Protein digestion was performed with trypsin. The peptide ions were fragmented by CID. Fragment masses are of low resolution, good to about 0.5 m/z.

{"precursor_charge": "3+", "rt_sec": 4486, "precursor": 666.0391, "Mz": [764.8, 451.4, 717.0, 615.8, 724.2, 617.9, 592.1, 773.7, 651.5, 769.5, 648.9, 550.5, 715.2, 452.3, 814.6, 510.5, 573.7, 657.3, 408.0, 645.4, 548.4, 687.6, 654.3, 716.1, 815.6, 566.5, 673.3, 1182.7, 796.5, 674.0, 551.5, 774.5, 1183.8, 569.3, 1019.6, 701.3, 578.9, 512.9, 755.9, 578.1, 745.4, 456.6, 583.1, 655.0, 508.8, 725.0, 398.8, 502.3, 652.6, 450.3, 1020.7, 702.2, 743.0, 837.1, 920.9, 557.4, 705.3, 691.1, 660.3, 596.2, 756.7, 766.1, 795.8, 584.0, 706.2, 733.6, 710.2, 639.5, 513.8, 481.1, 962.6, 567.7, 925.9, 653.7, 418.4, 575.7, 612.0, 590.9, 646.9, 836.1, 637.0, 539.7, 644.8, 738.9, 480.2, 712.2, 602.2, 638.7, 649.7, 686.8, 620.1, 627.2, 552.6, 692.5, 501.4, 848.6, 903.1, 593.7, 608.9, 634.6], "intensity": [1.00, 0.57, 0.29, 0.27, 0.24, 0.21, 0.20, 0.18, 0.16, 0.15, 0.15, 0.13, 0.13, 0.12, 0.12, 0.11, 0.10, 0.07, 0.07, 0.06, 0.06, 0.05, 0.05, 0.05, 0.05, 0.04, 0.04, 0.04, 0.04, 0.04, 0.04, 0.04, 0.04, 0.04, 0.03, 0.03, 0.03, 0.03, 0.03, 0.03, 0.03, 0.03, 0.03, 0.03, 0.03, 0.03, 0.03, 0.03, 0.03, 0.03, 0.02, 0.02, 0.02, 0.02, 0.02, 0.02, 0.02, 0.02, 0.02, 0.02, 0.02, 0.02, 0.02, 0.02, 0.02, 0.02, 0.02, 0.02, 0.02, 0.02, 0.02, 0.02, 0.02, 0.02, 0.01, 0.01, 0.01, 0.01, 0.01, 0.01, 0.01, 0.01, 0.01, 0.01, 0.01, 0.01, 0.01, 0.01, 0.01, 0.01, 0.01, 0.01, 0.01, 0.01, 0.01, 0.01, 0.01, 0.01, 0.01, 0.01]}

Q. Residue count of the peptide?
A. Residues: 12.

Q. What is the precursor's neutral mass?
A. 1995.095 Da. Working: subtract the proton mass 1.00728 from the m/z, then multiply by 3.

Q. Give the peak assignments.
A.
m/z 451.4: y1
m/z 550.5: y2
m/z 651.5: y3
m/z 814.6: y4
m/z 1019.6: b7
m/z 510.5: b7++
m/z 1182.7: b8
m/z 592.1: b8++
m/z 724.2: b10++
m/z 773.7: b11++
m/z 715.2: b10-H2O++
m/z 764.8: b11-H2O++
m/z 452.3: y1 isotope
m/z 551.5: y2 isotope
m/z 652.6: y3 isotope
m/z 815.6: y4 isotope
m/z 1020.7: b7 isotope
m/z 1183.8: b8 isotope

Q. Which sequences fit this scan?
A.
- [TMTpro]-ITDVDNGYYTVK[TMTpro]	confident, 99%